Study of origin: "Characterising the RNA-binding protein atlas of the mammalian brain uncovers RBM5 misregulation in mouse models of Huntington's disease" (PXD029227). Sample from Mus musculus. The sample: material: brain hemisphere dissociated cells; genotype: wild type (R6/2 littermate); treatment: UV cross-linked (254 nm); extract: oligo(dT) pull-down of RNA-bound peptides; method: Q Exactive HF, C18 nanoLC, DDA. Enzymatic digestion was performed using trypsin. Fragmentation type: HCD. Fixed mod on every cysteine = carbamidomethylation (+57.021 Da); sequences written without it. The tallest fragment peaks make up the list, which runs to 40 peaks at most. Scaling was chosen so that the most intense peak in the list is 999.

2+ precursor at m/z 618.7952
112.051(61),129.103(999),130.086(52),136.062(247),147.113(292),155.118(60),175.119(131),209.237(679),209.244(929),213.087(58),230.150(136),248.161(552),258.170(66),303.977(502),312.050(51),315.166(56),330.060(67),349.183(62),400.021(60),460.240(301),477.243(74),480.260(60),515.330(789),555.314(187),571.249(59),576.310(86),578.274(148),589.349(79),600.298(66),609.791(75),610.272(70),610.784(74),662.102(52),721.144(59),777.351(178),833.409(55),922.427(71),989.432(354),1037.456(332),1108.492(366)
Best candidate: KADGYNQPDTK 0.99
PTMs: none
Calculated monoisotopic mass: 1235.5782 Da
Explained intensity: 44%
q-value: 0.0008
Protein: Heterogeneous nuclear ribonucleoprotein Q (Syncrip, Q7TMK9)
Protein positions: 566-576
Precursor neutral mass: 1235.576 Da
Stretches of unproven order: G4-Q7, P8-D9
Peak assignments:
147.113,y1
248.161,y2
460.240,y4
922.427,y8
1037.456,y9
1108.492,y10
315.166,b3
777.351,b7
989.432,b9
129.103,y1-H2O
130.086,y1-NH3
230.150,y2-H2O
609.791,prec-H2O^2
Probable co-eluting peptide: QEM[+15.9949]QEVQSSR, 2+, precursor 619.28. Ions: y1 175.119, y3 349.183, y4 477.243, y5 576.310, y7 833.409